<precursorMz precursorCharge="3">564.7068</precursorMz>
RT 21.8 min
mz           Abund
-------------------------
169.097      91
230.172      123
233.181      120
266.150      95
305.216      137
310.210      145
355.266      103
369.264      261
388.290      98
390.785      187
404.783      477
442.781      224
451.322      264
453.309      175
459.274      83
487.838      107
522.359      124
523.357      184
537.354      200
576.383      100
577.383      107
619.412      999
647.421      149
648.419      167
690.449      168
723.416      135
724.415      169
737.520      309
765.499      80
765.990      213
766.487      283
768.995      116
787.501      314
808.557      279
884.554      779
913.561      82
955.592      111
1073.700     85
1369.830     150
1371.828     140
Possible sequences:
1. (tmtpro)-K(tmtpro)APPAPAK(tmtpro) - 99%
PTMs: a TMTpro tag on the N-terminus, a TMTpro tag on K1 and a TMTpro tag on K8; Formula: C60[13C]21H137N13[15N]6O18; Calculated monoisotopic mass: 1691.0916 Da; Precursor mass error: +4.1 ppm; Cleavages seen: 7 of 7; Protein match: Cytoplasmic 60S subunit biogenesis factor ZNF622 (ZNF622, Q969S3); Protein positions: 146-153
Peak identities: {"169.097": "int AP", "266.150": "int APP", "305.216": "tag ion", "310.210": "y3++", "369.264": "b1++", "404.783": "b2++", "442.781": "y6++", "451.322": "y1", "453.309": "b3++", "522.359": "y2", "537.354": "b5++", "619.412": "y3", "690.449": "y4", "737.520": "b1", "787.501": "y5", "808.557": "b2", "884.554": "y6", "955.592": "y7", "1073.700": "b5"}

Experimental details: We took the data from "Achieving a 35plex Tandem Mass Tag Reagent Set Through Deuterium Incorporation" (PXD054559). The sample derives from Homo sapiens. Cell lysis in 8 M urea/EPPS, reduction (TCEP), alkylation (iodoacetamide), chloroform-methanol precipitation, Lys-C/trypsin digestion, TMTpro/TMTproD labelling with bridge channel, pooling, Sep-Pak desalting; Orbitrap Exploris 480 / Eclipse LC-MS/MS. Conditions of this sample: material: cells. Proteolysis: trypsin. Fragmented using HCD.